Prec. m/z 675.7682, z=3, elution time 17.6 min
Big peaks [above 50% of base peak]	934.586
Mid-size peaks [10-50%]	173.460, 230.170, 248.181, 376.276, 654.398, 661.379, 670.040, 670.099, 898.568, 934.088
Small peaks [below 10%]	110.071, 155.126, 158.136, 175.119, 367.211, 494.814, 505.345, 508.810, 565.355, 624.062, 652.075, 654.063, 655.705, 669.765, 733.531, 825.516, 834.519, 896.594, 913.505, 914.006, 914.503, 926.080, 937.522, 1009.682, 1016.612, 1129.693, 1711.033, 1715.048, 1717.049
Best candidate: (tmt)-SK(tmt)ENVLYK(tmt)K(tmt) - high, 99%
Modifications: a TMT 6/10/11-plex tag on the N-terminus, a TMT 6/10/11-plex tag on K2, a TMT 6/10/11-plex tag on K8 and a TMT 6/10/11-plex tag on K9; Calculated monoisotopic mass: 2024.2805 Da; Explained intensity: 24%; Bonds covered: 4 of 8; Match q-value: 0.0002; From protein: 26S proteasome regulatory subunit 4 (PSMC1, P62191); Location: 422-430
Fragment ions: 230.170 is whole tag, 376.276 is y1+, 505.345 is y4++, 508.810 is b5++, 565.355 is b6++, 669.765 is precursor-H2O+++, 670.099 is precursor-NH3+++, 733.531 is y2+, 825.516 is b8++, 896.594 is y3+, 1009.682 is y4+, 1016.612 is b5+, 1129.693 is b6+

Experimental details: The origin of the sample is Homo sapiens. Sample details: material: sperm from semen; clinical group: normal. Digestion enzyme: trypsin. The measurements used Orbitrap Fusion as the mass spectrometer and HCD for fragmentation.